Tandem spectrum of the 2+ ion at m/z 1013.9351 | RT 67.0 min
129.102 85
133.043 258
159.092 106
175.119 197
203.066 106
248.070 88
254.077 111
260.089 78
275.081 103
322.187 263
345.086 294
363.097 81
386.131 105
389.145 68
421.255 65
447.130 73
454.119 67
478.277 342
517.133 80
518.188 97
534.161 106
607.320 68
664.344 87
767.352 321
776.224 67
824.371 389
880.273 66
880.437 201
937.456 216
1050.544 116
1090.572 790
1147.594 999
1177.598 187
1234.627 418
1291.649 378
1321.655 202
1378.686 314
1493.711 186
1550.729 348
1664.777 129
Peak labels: y4 = 478.277; y6 = 664.344; y7 = 824.371; y8 = 937.456; y9 = 1050.544; y10 = 1147.594; y11 = 1234.627; y12 = 1291.649; y13 = 1378.686; y14 = 1493.711; y15 = 1550.729; y16 = 1664.777; b2 = 203.066; b3 = 363.097; b5 = 534.161; b9 = 880.273; y15-NH3++ = 767.352; b3-H2O = 345.086; b5-NH3 = 517.133; b8-NH3 = 776.224; int(SC(cam)) = 248.070; int(GDS) = 260.089; int(C(cam)N) = 275.081; int(C(cam)NGD) = 447.130; immonium C(cam) = 133.043
Possible sequences:
#1 DSC(cam)NGDSGSPLLC(cam)EGVFRG (98%)
Elemental formula: C81H127N25O32S2
Intensity explained: 68%
Bond coverage: 13 of 18
Protein's organism: Homo sapiens
Neutral mass: 2025.856 Da
Order not shown by the fragments: D1-S2, E14-G15, V16-G19

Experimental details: Species sampled: Homo sapiens. Recorded for this sample: clinical group: histologically normal; time: adult; material: natural killer cells; extract: SDS-PAGE gel protein fractionation; method: gel fractionation, LTQ Orbitrap Elite; fraction: 19. Peptide fragmentation: HCD.